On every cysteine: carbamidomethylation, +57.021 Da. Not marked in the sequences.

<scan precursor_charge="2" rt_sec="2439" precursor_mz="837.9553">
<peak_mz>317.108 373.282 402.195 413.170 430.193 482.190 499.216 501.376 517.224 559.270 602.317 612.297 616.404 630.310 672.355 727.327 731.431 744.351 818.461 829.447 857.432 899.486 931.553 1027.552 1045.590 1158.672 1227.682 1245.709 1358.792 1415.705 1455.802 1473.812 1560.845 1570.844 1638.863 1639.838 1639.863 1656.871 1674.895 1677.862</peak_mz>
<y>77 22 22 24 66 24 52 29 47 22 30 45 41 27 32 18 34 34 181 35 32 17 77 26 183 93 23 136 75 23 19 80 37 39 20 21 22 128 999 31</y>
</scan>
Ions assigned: y3+ +LLK at 373.282, y4+ +K at 501.376, y5+ +D at 616.404, y6+ +D at 731.431, y7+ +S at 818.461, y8+ +I at 931.553, y9+ +N at 1045.590, y10+ +L at 1158.672, y11+ +S at 1245.709, y12+ +L at 1358.792, y13+ +D at 1473.812, y14+ +S at 1560.845, b3+ +NSD at 317.108, b4+ +L at 430.193, b5+ +S at 517.224, b6+ +L at 630.310, b7+ +N at 744.351, b8+ +I at 857.432, b13+ at 1415.705, y11-H2O+ at 1227.682, y13-H2O+ at 1455.802, b4-NH3+ at 413.170, b5-H2O+ at 499.216, b6-H2O+ at 612.297, b7-NH3+ at 727.327, a6+ at 602.317, p-NH3++ at 829.447, p+ at 1674.895
Likeliest peptide: NSDLSLNISDDKLLK
ID confidence: high
Mods: none
Formula: C71H123N19O27
Precursor mass error: +7.4 ppm
Explained intensity: 86%
Bond coverage: 13 of 14
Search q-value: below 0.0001

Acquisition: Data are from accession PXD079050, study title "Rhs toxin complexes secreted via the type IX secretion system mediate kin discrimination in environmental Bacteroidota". The sample originates from Chryseobacterium nematophagum. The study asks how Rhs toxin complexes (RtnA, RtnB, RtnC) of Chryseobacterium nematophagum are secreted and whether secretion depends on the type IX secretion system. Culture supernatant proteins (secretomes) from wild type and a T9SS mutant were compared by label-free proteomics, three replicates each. Conditions of this sample: material: culture supernatant (secreted proteins); time: overnight culture; extract: TCA precipitation. Protease: trypsin. Measurements were performed with timsTOF HT as the instrument.